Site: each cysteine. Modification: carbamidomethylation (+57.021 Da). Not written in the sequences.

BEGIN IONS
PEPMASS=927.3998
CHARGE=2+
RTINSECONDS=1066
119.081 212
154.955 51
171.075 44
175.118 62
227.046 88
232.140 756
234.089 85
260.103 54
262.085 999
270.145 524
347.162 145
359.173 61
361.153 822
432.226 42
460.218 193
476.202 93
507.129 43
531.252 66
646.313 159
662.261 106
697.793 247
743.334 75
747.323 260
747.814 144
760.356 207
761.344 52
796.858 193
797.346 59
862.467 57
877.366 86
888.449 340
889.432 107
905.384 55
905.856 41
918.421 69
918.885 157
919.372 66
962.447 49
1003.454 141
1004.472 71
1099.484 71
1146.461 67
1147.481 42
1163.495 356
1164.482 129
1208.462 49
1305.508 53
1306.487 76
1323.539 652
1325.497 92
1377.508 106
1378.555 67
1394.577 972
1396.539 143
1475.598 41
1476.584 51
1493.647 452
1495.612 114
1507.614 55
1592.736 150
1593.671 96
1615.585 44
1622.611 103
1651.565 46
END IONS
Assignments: 175.118 y1, 232.140 y2, 347.162 y3, 476.202 y4, 646.313 y6, 760.356 y7, 888.449 y8, 1163.495 y10, 1323.539 y11, 662.261 y11(2+), 1394.577 y12, 697.793 y12(2+), 1493.647 y13, 747.323 y13(2+), 1592.736 y14, 796.858 y14(2+), 262.085 b2, 361.153 b3, 460.218 b4, 531.252 b5, 1208.462 b10, 1507.614 b13, 743.334 y7-17, 1146.461 y10-17, 1305.508 y11-18, 1306.487 y11-17, 234.089 a2, 432.226 a4, 918.885 precursor-17(2+), 260.103 int(CV), 359.173 int(CVV), 507.129 int(ACCD)
Proposed sequence: TCVVACCDKNGLEDGR
Certainty: almost certain, 99%
Calculated monoisotopic mass: 1852.7866 Da | Cleavages seen: 12 of 15 | Precursor neutral mass: 1852.785 Da

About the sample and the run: The sample: organism: human gut metagenome; material: feces (ex vivo cultured gut microbiota). The sample was digested using trypsin. Instrument = Orbitrap Exploris 480; fragmentation = HCD.